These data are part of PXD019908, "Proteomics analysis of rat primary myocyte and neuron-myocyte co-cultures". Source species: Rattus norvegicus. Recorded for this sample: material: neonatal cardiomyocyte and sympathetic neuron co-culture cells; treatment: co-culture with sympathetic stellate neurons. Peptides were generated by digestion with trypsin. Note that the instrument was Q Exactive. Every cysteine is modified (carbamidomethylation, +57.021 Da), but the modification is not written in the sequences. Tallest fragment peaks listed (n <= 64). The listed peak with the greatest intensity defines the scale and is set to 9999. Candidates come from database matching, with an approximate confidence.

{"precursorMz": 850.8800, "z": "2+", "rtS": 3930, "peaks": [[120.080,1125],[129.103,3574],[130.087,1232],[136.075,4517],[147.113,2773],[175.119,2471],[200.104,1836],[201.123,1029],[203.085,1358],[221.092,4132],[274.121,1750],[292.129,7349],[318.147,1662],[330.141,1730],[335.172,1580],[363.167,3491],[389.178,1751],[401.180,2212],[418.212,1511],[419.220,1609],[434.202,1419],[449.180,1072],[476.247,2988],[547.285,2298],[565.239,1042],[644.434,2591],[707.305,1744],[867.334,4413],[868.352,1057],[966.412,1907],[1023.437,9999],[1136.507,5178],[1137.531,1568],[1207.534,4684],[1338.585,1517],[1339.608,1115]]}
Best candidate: YGAAMALGVCCAGTGNK, 0.99
Mods: only the fixed ones
Molecular formula: C69H113N21O23S3
Monoisotopic mass: 1699.7480 Da
Mass error: -1.5 ppm
Matched intensity: 78%
Cleavages seen: 13 of 16
Protein: 26S proteasome non-ATPase regulatory subunit 1 (Psmd1, O88761)
Taxon: Rattus norvegicus
Order not shown by the fragments: Y1-G2, T14-N16
Peak assignments: 129.10: y1-H2O | 130.09: y1-NH3 | 136.08: imm Y | 147.11: y1 | 200.10: internal GAA | 203.09: b2-H2O | 221.09: b2 | 274.12: b3-H2O | 292.13: b3 | 330.14: internal GTGN | 335.17: a4 | 363.17: b4 | 419.22: y4 | 476.25: y5 | 547.29: y6 | 565.24: b6 | 707.31: y7 | 867.33: y8 | 966.41: y9 | 1023.44: y10 | 1136.51: y11 | 1207.53: y12 | 1338.59: y13